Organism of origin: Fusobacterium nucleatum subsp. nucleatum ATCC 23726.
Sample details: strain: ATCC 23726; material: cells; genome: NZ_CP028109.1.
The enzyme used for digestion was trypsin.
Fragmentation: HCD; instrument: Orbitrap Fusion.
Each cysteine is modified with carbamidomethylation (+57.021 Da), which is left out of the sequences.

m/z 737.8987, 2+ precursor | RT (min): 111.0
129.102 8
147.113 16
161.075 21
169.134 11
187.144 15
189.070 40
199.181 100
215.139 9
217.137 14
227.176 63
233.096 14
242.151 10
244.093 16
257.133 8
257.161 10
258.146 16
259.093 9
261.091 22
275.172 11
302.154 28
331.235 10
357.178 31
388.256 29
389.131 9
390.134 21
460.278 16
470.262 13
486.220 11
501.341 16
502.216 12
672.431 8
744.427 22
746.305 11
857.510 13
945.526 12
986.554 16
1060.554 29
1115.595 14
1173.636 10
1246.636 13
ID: GMLIDSADLVEALK, confident, 99%
Modifications: none
Share of listed intensity explained: 27%
Organism: Fusobacterium nucleatum
Measured neutral mass: 1473.783 Da
Marked peaks:
- 129.102: y1-H2O
- 147.113: y1
- 161.075: a2
- 189.070: b2
- 302.154: b3
- 331.235: y3
- 389.131: DSAD internal
- 460.278: y4
- 672.431: y6
- 945.526: y9
- 1060.554: y10
- 1173.636: y11
Looks chimeric with: ILMEEINEILQK, charge 2, m/z 736.91; its peaks: b2 227.176, y2 275.172, y3 388.256, y4 501.341, y6 744.427, y7 857.510, y8 986.554, y9 1115.595, y10 1246.636